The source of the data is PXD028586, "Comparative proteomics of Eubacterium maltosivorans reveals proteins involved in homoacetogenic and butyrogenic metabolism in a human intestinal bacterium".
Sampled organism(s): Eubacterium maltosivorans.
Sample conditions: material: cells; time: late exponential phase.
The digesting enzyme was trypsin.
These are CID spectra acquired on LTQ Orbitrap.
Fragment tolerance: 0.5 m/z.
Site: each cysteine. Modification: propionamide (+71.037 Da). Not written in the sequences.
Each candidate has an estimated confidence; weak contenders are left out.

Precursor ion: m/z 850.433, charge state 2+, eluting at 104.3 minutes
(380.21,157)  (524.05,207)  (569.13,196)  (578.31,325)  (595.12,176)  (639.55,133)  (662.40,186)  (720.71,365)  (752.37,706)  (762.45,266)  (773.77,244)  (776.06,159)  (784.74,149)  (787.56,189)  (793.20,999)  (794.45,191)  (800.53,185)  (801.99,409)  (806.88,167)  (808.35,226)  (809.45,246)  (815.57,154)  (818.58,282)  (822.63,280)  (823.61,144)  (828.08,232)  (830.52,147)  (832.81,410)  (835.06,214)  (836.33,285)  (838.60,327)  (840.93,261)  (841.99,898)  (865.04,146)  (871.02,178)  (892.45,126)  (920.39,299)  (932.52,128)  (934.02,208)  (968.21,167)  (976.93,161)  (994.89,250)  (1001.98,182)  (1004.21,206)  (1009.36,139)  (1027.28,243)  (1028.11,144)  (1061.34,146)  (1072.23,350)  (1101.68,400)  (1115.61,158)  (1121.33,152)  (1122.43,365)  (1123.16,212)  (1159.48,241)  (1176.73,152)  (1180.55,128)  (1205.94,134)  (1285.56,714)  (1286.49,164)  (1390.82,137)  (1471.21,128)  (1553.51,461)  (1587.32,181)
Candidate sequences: {"DNGKYQEILDTYIK": "firm"}
Chemical formula: C76H118N18O26 | Theoretical neutral mass: 1698.8465 Da | Matched intensity: 29% | Bonds covered: 8 of 13 | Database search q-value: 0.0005 | Order not shown by the fragments: N2-K4, Q6-I8, T11-Y12
Peak annotations:
* 793.20 = y13 2+
* 1285.56 = y10
* 752.37 = y6
* 1553.51 = b13
* 720.71 = b12 2+
* 1122.43 = y9
* 578.31 = b5
* 1159.48 = b10-NH3
* 524.05 = y4
* 1286.49 = y10 isotope
* 1061.34 = b9